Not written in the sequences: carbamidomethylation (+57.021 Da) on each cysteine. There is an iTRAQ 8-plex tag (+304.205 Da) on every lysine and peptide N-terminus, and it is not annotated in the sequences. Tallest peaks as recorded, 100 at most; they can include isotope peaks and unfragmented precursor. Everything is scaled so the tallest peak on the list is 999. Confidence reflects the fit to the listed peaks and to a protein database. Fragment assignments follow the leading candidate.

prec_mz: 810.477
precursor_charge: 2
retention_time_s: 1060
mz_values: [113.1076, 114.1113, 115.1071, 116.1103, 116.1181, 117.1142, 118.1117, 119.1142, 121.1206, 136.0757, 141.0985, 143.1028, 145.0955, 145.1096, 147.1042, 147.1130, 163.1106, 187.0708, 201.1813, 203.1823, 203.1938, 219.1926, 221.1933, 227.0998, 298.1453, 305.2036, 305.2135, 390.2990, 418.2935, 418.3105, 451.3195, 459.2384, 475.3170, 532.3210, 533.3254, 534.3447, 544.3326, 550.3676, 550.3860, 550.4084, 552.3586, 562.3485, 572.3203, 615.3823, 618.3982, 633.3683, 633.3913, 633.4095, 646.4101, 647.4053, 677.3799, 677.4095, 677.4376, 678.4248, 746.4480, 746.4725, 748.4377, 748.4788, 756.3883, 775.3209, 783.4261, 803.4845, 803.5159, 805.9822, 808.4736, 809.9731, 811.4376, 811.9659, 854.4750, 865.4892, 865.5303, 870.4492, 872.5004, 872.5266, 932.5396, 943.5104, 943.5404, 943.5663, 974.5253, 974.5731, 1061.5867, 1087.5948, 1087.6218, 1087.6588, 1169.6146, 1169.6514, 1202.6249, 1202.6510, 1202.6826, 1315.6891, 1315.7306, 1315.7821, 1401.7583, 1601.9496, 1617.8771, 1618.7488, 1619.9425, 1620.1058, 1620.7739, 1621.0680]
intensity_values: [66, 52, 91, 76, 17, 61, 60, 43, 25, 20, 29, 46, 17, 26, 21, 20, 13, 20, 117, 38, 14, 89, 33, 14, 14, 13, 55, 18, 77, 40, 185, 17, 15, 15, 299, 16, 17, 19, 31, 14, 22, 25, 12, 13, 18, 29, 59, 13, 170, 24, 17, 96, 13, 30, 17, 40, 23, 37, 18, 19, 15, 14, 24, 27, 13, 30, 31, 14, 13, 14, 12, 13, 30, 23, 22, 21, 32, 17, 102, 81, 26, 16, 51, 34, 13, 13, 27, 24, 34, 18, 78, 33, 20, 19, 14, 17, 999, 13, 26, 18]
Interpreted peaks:
y1	451.3195
y3	677.4095
y4	748.4377
y6	974.5253
y7	1087.6218
y8	1202.6510
b1	418.2935
b2	533.3254
b3	646.4101
b5	872.5004
b6	943.5404
b8	1169.6514
y2-H2O	562.3485
b5-H2O	854.4750
a1	390.2990
a3	618.3982
p	1619.9425
intact tag	305.2135
reporter	113.1076
reporter	114.1113
reporter	115.1071
reporter	116.1103
reporter	116.1181
reporter	117.1142
reporter	118.1117
reporter	119.1142
reporter	121.1206
Proposed peptides:
  LDLPEAPEK (99%)
Modified residues: only the fixed ones; Molecular formula: C59[13C]14H122N16[15N]2O22; Bond coverage: 6 of 8; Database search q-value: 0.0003; Residues whose order the peaks leave open: P4-E5, P7-E8

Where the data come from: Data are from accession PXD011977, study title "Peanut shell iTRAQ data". The sample analysed here came from Arachis hypogaea. Recorded for this sample: run type: fraction series; material: shell; extract: high-pH reversed-phase peptide fraction; itraq channels: mixed treatment conditions. The digesting enzyme was trypsin. Run on TripleTOF 5600.